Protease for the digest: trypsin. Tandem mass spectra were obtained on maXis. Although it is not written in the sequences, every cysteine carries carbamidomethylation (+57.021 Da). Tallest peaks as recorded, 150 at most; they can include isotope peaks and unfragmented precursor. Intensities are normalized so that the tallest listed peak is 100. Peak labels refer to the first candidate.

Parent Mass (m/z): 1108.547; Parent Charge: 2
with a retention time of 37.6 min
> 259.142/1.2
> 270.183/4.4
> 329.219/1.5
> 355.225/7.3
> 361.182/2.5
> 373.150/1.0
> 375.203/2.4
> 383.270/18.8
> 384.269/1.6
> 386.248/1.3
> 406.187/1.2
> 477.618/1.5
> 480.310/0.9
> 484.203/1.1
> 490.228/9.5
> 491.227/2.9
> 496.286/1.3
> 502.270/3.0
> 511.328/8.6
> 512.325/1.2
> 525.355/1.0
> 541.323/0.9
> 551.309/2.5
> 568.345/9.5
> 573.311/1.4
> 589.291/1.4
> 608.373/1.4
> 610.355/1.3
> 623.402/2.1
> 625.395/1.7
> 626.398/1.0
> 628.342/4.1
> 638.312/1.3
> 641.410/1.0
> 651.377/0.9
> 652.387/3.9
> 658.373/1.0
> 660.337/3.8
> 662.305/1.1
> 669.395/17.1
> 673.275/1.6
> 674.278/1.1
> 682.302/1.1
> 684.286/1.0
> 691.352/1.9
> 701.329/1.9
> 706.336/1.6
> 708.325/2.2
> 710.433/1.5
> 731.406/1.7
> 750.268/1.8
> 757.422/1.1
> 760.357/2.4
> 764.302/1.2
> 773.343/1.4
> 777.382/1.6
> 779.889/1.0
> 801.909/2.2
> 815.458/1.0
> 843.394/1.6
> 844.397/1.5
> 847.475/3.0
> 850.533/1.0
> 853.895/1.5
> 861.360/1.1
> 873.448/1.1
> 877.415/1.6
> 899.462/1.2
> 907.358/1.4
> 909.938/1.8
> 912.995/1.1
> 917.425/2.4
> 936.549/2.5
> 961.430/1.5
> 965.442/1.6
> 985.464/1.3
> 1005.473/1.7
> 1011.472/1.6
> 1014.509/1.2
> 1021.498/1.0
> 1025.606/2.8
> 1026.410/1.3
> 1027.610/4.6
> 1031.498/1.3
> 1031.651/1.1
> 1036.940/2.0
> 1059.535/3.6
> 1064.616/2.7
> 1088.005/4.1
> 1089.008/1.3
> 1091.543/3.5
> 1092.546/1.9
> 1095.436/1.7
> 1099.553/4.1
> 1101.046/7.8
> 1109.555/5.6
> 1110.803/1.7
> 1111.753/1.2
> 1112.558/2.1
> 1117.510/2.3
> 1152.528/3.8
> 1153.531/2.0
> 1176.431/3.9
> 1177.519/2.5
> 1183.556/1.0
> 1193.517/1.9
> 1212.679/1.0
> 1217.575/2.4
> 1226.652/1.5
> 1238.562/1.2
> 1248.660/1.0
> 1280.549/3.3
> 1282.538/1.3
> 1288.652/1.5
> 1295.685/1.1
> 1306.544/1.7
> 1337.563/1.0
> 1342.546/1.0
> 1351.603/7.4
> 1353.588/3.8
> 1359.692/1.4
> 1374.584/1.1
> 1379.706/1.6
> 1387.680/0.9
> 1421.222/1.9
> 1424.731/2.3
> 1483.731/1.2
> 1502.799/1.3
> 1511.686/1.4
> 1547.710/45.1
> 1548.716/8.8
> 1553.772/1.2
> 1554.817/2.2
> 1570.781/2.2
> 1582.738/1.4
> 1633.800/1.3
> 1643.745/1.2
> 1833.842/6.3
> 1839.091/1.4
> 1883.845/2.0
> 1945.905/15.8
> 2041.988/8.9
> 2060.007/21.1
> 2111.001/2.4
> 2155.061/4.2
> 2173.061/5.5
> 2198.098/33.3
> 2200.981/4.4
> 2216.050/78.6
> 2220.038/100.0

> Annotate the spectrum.
ion	m/z
y3 +AER	375.203
y4 +D	490.228
y5 +V	589.291
y6 +A	660.337
y11	1280.549
y14 +PVA	1547.710
y17 +QGT	1833.842
y17++	917.425
y19 +LL	2060.007
b2 +[Carbamyl]-IL	270.183
b3 +L	383.270
b4 +Q	511.328
b5 +G	568.345
b6 +T	669.395
b9 +PVA	936.549
b10 +Q	1064.616
b19	2041.988
y18-NH3++	965.442
y19-H2O++	1021.498
b12-NH3	1295.685
b13-NH3	1424.731
prec-H2O++	1099.553
y4 M+1	491.227
y14 M+1	1548.716

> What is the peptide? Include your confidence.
{"[Carbamyl]-ILLQGTPVAQM[Oxidation]TEDAVDAER": "fairly high"}

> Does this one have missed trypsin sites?
No missed cleavages.

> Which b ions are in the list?
b2, b3, b4, b5, b6, b9, b10 and b19.